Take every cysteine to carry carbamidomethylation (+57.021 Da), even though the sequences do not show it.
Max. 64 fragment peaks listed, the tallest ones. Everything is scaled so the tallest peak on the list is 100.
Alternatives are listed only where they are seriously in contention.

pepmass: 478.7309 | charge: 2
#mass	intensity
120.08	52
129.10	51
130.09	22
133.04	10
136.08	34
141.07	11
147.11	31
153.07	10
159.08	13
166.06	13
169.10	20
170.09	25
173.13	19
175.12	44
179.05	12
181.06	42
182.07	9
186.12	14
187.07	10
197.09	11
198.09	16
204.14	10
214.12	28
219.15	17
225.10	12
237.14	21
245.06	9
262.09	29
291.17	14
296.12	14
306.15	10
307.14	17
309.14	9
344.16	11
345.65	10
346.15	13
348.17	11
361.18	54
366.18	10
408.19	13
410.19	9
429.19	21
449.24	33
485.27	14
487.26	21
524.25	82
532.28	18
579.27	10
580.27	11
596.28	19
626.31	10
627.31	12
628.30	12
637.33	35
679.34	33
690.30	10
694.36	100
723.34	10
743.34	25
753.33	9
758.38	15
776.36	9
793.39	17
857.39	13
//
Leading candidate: VNFM[+15.9949]GTSGK (almost certain)
Bonds covered: 7 of 8
Residues whose order the peaks leave open: G5-T6
Marked peaks: y1 147.11, y2 204.14, y3 291.17, y5 449.24, y6 596.28, y7 743.34, y8 857.39, y8^2 429.19, b2 214.12, b3 361.18, b7 753.33, y1-18 129.10, y1-17 130.09, y6-64 532.28, y7-64 679.34, y8-64 793.39, b2-17 197.09, b3-17 344.16, a2 186.12, imm. F 120.08

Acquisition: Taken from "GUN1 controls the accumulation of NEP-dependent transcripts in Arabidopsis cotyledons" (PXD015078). Material from Arabidopsis thaliana was analysed. The sample: strain: Col-0; genotype: wild type; material: seedlings (cotyledons); treatment: none (no lincomycin); time: 6 days after sowing; extract: soluble protein fraction. Enzyme: trypsin. Instrument of acquisition: Q Exactive.